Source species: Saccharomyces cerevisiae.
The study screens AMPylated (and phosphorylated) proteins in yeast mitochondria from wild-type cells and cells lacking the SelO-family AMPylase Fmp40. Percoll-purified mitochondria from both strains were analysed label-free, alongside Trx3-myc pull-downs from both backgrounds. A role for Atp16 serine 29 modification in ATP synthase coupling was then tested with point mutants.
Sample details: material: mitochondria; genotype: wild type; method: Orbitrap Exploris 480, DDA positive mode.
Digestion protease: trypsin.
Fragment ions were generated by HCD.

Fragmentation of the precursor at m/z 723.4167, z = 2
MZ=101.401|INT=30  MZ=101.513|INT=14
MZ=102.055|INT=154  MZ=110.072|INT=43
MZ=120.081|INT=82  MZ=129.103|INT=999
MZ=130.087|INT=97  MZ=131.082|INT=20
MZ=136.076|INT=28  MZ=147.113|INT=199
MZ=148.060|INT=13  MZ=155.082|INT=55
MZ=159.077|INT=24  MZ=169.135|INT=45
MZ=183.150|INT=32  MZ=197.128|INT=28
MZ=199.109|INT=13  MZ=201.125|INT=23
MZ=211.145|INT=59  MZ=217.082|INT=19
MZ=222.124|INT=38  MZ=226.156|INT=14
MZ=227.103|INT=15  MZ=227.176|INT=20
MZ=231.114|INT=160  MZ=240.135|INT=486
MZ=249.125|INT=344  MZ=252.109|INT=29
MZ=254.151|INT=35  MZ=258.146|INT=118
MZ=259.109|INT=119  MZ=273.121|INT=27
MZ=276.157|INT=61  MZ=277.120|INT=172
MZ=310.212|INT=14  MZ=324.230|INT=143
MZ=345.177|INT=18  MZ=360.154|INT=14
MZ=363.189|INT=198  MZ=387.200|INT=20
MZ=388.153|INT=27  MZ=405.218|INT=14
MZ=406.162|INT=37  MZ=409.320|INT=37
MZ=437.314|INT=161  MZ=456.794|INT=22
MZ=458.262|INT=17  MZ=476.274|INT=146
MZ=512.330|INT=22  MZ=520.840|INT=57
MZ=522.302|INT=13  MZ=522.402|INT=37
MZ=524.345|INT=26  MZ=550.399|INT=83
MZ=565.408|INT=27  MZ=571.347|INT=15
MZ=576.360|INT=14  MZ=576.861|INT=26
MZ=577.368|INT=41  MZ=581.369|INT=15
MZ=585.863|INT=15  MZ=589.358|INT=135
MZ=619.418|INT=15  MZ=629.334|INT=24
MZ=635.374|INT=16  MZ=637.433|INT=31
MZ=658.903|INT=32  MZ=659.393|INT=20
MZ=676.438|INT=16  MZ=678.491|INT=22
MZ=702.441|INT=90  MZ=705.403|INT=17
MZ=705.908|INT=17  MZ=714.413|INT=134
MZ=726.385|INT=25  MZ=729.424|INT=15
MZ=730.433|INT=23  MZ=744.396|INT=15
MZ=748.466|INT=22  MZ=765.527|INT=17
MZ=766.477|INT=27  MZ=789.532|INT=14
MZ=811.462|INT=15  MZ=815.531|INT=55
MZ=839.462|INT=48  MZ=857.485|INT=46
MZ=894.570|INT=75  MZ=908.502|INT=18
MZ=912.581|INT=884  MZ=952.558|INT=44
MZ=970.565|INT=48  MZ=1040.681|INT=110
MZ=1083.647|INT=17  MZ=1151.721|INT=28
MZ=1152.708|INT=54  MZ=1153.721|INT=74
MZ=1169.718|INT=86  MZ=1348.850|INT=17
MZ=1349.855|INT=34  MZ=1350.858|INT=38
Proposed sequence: EFEKPLLLLSEK (confidence 0.99)
Theoretical neutral mass: 1444.8177 Da
Intensity explained: 73%
Cleavages seen: 11 of 11
Taxon: Saccharomyces cerevisiae
Cleavage: one end was not made by the enzyme
Ions assigned: 147.11: y1 +K | 276.16: y2 +E | 363.19: y3 +S | 476.27: y4 +L | 589.36: y5 +L | 702.44: y6 +L | 815.53: y7 +L | 912.58: y8 +P | 456.79: y8^2 | 1040.68: y9 +K | 520.84: y9^2 | 1169.72: y10 +E | 658.90: y11^2 +F | 277.12: b2 +EF | 406.16: b3 +E | 744.40: b6 +KPL | 857.49: b7 +L | 970.57: b8 +L | 1083.65: b9 +L | 129.10: y1-18 | 130.09: y1-17 | 258.15: y2-18 | 345.18: y3-18 | 458.26: y4-18 | 571.35: y5-18 | 894.57: y8-18 | 512.33: y9-17^2 | 576.36: y10-18^2 | 259.11: b2-18 | 388.15: b3-18 | 726.39: b6-18 | 839.46: b7-18 | 952.56: b8-18 | 102.06: a1 | 249.13: a2 | 714.41: precursor-18^2 | 183.15: int PL-28 | 201.13: int LS | 211.15: int PL | 217.08: int SE | 226.16: int KP | 227.18: int LL | 324.23: int PLL | 405.22: int FEK | 437.31: int PLLL | 550.40: int PLLLL | 637.43: int PLLLLS | 120.08: imm(F)